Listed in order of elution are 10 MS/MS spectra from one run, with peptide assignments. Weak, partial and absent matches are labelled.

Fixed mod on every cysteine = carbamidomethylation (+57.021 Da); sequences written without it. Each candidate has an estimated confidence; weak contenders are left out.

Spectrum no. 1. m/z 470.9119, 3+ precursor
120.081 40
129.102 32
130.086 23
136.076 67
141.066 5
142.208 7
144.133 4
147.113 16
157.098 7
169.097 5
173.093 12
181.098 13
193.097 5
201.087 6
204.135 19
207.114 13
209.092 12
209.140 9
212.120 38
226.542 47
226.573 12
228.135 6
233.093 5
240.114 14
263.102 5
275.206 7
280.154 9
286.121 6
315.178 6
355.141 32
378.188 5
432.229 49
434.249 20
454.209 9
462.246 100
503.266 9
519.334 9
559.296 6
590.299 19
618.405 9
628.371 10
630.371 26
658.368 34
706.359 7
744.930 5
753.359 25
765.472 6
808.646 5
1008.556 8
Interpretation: RTGFPVYSAPMGK (firm)
PTMs: none; Molecular formula: C64H99N17O17S; Share of listed intensity explained: 61%; Precursor neutral mass: 1409.714 Da
Assignments: 147.113 [y1], 204.135 [y2], 432.229 [y4], 503.266 [y5], 590.299 [y6], 753.359 [y7], 315.178 [b3], 462.246 [b4], 559.296 [b5], 280.154 [b5^2+], 658.368 [b6], 129.102 [y1-18], 130.086 [y1-17], 434.249 [a4], 630.371 [a6], 169.097 [internal-AP], 286.121 [internal-PMG], 120.081 [immonium F], 136.076 [immonium Y]

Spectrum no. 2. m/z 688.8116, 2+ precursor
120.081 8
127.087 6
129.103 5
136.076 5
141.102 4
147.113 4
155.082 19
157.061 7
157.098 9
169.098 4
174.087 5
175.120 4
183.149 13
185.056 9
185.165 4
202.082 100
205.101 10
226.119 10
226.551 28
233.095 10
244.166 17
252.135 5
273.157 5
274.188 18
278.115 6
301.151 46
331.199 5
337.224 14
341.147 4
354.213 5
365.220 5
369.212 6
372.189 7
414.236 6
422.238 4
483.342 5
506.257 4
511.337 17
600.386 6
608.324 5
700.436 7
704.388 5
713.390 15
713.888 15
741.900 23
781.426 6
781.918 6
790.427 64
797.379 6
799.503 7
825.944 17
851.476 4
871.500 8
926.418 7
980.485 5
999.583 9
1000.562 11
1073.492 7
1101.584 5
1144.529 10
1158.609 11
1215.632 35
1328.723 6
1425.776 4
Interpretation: TMAFETSESFAR (good)
PTMs: none; Molecular formula: C59H89N15O21S; Share of listed intensity explained: 8%; Precursor neutral mass: 1375.609 Da
Assignments: 175.120 [y1], 797.379 [y7], 926.418 [y8], 1073.492 [y9], 1144.529 [y10], 233.095 [b2], 205.101 [a2], 120.081 [immonium F]
Probable co-eluting peptide: SNVIAPGPIGGTEGVDRLSPK, charge 3, m/z 688.71; its peaks: 147.113 [y1], 202.082 [b2], 244.166 [y2], 301.151 [b3], 331.199 [y3], 414.236 [b4], 600.386 [y5], 871.500 [y8], 1101.584 [y10], 1158.609 [y11], 1215.632 [y12], 1328.723 [y13], 1425.776 [y14]

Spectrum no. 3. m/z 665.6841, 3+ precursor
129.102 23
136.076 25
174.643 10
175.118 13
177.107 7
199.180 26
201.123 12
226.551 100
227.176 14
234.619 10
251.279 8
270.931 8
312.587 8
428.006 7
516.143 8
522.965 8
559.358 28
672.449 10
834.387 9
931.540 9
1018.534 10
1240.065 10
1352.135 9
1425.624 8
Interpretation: LLADKTDGYSGSDISVVVR (good)
PTMs: none; Molecular formula: C86H143N23O31; Share of listed intensity explained: 33%; Precursor neutral mass: 1994.030 Da
Assignments: 175.118 [y1], 559.358 [y5], 672.449 [y6], 1018.534 [y10], 227.176 [b2], 199.180 [a2], 136.076 [immonium Y]

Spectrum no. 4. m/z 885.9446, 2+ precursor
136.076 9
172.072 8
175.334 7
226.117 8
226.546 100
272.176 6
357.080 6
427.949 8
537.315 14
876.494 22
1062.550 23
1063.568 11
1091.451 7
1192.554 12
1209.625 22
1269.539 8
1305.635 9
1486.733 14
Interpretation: GNINYFGEPLEPAPPR (good)
PTMs: none; Molecular formula: C81H119N21O24; Share of listed intensity explained: 38%; Precursor neutral mass: 1769.875 Da
Assignments: 537.315 [y5], 876.494 [y8], 1062.550 [y10], 1209.625 [y11], 1486.733 [y13], 172.072 [b2], 136.076 [immonium Y]

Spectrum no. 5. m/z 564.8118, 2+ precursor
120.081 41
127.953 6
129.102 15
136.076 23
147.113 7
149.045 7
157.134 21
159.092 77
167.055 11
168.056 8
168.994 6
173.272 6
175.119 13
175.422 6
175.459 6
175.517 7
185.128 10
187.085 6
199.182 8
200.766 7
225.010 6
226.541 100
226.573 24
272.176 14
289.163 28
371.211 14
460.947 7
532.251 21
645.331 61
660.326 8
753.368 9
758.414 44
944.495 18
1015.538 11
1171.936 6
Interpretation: LAWLLQDNR (firm)
PTMs: none; Molecular formula: C51H81N15O14; Share of listed intensity explained: 48%; Precursor neutral mass: 1127.609 Da
Assignments: 175.119 [y1], 289.163 [y2], 532.251 [y4], 645.331 [y5], 758.414 [y6], 944.495 [y7], 1015.538 [y8], 185.128 [b2], 371.211 [b3], 157.134 [a2], 159.092 [immonium W]

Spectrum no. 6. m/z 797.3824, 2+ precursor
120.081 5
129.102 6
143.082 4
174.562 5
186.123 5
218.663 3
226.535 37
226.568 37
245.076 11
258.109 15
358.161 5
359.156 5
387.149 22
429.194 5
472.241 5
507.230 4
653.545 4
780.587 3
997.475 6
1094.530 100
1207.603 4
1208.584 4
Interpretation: AADEIPSIEQYAMR (good)
PTMs: none; Molecular formula: C68H108N18O24S; Share of listed intensity explained: 58%; Precursor neutral mass: 1592.750 Da
Assignments: 997.475 [y8], 1094.530 [y9], 1207.603 [y10], 143.082 [b2], 258.109 [b3], 387.149 [b4], 359.156 [a4], 245.076 [internal-DE], 358.161 [internal-DEI]

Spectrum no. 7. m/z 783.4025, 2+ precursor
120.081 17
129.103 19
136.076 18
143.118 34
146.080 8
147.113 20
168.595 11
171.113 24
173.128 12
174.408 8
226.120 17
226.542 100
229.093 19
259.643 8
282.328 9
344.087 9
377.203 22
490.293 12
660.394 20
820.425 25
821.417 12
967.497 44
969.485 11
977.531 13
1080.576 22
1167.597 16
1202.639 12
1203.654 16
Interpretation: AVNNSLFCGLLTEK (firm)
PTMs: only the fixed ones; Molecular formula: C68H112N18O22S; Share of listed intensity explained: 50%; Precursor neutral mass: 1564.790 Da
Assignments: 147.113 [y1], 377.203 [y3], 490.293 [y4], 660.394 [y6], 820.425 [y7], 967.497 [y8], 1080.576 [y9], 171.113 [b2], 129.103 [y1-18], 143.118 [a2], 229.093 [internal-NN], 120.081 [immonium F]

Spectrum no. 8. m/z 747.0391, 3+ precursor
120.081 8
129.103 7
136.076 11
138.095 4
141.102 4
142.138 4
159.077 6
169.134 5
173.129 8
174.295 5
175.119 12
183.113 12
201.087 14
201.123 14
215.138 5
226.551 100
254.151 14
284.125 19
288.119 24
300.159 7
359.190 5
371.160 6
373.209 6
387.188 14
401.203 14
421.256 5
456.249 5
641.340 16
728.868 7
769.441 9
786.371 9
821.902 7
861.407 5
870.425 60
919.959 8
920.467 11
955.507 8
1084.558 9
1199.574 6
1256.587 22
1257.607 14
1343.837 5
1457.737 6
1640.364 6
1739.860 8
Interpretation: ISAEVPADSLGDEWKGYVFR (firm)
PTMs: none; Molecular formula: C102H151N25O32; Share of listed intensity explained: 66%; Precursor neutral mass: 2238.095 Da
Assignments: 175.119 [y1], 421.256 [y3], 641.340 [y5], 769.441 [y6], 955.507 [y7], 1084.558 [y8], 1199.574 [y9], 1256.587 [y10], 728.868 [y12^2+], 786.371 [y13^2+], 821.902 [y14^2+], 1739.860 [y15], 919.959 [y16^2+], 201.123 [b2], 401.203 [b4], 870.425 [b9], 861.407 [y15-18^2+], 183.113 [b2-18], 254.151 [b3-18], 173.129 [a2], 373.209 [a4], 159.077 [internal-SA], 201.087 [internal-AE], 284.125 [internal-PAD], 288.119 [internal-SAE], 387.188 [internal-SAEV], 120.081 [immonium F], 136.076 [immonium Y], 920.467 [y16^2+ isotope]

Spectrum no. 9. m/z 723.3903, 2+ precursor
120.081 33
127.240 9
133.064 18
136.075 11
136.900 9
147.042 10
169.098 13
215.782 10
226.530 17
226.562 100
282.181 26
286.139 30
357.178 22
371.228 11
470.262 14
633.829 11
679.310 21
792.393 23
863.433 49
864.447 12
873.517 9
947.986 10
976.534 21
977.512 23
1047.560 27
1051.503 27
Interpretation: LGDIAIALFDQGGR (good)
PTMs: none; Molecular formula: C64H104N18O20; Share of listed intensity explained: 42%; Precursor neutral mass: 1444.766 Da
Assignments: 679.310 [y6], 792.393 [y7], 863.433 [y8], 976.534 [y9], 1047.560 [y10], 286.139 [b3], 470.262 [b5], 357.178 [internal-GDIA], 120.081 [immonium F]

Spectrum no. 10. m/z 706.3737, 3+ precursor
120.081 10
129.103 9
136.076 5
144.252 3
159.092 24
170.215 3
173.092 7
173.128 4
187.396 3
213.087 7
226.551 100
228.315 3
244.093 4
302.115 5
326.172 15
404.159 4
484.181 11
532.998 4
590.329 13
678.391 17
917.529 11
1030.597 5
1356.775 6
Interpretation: EAWDFLPDLIAQKPGAAFK (tentative)
Precursor neutral mass: 2116.099 Da
Assignments: 590.329 [y6], 917.529 [y9], 1030.597 [y10], 678.391 [y13^2+], 129.103 [y1-18], 484.181 [b4-18], 173.092 [a2], 326.172 [internal-LPD], 120.081 [immonium F], 159.092 [immonium W]

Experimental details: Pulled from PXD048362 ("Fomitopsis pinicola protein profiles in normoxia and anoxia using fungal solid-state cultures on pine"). The sample originates from Fomitopsis pinicola. For digestion, trypsin was used. Mass spectrometer: Orbitrap Exploris 480.